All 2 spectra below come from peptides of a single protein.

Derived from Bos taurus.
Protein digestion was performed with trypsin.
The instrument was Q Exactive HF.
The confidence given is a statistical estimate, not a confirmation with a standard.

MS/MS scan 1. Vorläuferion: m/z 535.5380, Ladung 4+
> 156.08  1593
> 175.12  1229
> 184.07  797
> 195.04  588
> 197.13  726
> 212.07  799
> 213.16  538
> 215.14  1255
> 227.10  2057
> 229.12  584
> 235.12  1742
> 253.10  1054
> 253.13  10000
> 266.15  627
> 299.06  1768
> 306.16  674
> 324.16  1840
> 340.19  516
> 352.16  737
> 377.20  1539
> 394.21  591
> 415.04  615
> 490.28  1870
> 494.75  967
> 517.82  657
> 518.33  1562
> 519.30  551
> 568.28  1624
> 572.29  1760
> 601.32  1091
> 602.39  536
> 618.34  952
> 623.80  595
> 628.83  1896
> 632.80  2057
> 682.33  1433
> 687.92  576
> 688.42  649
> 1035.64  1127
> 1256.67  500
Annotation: y1 175.12 | b2 253.10 | internal-PPA 266.15 | y2 306.16 | a3 324.16 | b3 352.16 | y3 377.20 | internal-PPAQ 394.21 | y4 490.28 | b8-H2O 2+ 494.75 | b9 2+ 572.29 | y5-NH3 601.32 | y5 618.34 | b10 2+ 628.83 | b10 1256.67
Best match: DHVYLQLHHLPPAQLAMR
Probability: 99%

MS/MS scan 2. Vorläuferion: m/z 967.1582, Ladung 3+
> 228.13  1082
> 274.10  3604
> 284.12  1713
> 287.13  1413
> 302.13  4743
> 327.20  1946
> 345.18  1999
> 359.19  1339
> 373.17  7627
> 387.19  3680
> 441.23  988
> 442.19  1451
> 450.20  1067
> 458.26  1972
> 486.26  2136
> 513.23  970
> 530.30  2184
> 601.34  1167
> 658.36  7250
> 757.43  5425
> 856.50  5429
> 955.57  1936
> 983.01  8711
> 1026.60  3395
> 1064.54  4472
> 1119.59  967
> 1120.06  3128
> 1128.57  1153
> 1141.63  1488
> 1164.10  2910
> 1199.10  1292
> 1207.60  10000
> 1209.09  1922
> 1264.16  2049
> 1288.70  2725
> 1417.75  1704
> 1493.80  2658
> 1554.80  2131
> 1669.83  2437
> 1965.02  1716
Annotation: internal-VGA 228.13 | internal-SDA 274.10 | b3-H2O 284.12 | internal-SAQ 287.13 | b3 302.13 | internal-VVGA 327.20 | a4 345.18 | b4 373.17 | internal-SDAI 387.19 | internal-SAQY 450.20 | a5 458.26 | b5 486.26 | y6 530.30 | y7 601.34 | y8 658.36 | y9 757.43 | y10 856.50 | y11 955.57 | y20 2+ 983.01 | y12 1026.60 | y21 2+ 1064.54 | y22-NH3 2+ 1120.06 | y22 2+ 1128.57 | y13 1141.63 | y24-NH3 2+ 1199.10 | y24 2+ 1207.60 | y25 2+ 1264.16 | y14 1288.70 | y15 1417.75 | y16 1554.80 | y17 1669.83 | y20 1965.02
Best match: VSDAISAQYPVVDHEFDAVVVGAGGAGLR
Probability: 99%

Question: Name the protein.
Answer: Succinate dehydrogenase [ubiquinone] flavoprotein subunit, mitochondrial (SDHA, P31039).

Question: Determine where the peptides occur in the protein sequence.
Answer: VSDAISAQYPVVDHEFDAVVVGAGGAGLR (48-76), DHVYLQLHHLPPAQLAMR (363-380).

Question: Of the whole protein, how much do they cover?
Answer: Of the 665 residues in the protein, the peptides cover 47, or 7%.